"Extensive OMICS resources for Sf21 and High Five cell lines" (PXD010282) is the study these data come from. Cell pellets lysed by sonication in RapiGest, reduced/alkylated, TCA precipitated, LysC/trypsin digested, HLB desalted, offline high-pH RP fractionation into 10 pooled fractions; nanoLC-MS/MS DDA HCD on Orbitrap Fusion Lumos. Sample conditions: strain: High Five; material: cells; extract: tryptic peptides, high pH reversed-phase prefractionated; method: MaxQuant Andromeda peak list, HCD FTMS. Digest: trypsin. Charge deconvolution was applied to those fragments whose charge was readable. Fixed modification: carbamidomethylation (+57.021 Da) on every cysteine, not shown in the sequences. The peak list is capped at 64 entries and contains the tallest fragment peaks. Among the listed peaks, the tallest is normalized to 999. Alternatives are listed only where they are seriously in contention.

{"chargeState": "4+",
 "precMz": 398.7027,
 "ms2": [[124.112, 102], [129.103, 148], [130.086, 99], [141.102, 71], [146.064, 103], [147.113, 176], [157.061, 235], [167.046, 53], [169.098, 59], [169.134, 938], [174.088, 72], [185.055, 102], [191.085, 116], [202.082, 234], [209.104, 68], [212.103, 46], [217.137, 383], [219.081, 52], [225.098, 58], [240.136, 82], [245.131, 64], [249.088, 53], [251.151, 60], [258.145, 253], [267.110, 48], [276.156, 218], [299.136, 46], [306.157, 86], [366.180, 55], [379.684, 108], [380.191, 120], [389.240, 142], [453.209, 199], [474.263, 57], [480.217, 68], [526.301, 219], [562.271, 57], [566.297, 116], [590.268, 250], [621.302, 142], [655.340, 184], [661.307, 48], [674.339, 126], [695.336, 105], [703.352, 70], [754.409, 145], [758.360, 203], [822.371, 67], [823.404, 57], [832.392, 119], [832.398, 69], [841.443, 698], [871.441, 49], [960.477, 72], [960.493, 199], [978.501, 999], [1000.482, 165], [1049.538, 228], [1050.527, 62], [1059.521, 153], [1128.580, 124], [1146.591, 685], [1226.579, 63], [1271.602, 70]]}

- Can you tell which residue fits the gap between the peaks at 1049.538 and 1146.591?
  Difference 97.053, in line with proline (P) (residue mass 97.053).

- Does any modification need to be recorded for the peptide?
  No modifications to list.

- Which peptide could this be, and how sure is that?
  LMSNPAHSVEHIEK - secure, 99%

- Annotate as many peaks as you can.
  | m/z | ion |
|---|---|
| 147.113 | y1 |
| 276.156 | y2 |
| 389.240 | y3 |
| 526.301 | y4 |
| 655.340 | y5 |
| 754.409 | y6 |
| 841.443 | y7 |
| 978.501 | y8 |
| 1049.538 | y9 |
| 1146.591 | y10 |
| 674.339 | y12^2 |
| 245.131 | b2 |
| 129.103 | y1-H2O |
| 130.086 | y1-NH3 |
| 258.145 | y2-H2O |
| 960.493 | y8-H2O |
| 1128.580 | y10-H2O |
| 217.137 | a2 |
| 141.102 | int PA-CO |
| 169.098 | int PA |
| 174.088 | int SN-CO |
| 191.085 | int MS-CO |
| 202.082 | int SN |
| 209.104 | int AH |
| 212.103 | int NP |
| 219.081 | int MS |
| 225.098 | int HS |
| 251.151 | int HI |
| 267.110 | int EH |
| 299.136 | int SNP |
| 306.157 | int PAH |
| 366.180 | int VEH |
| 380.191 | int EHI |
| 453.209 | int HSVE |
| 621.302 | int PAHSVE |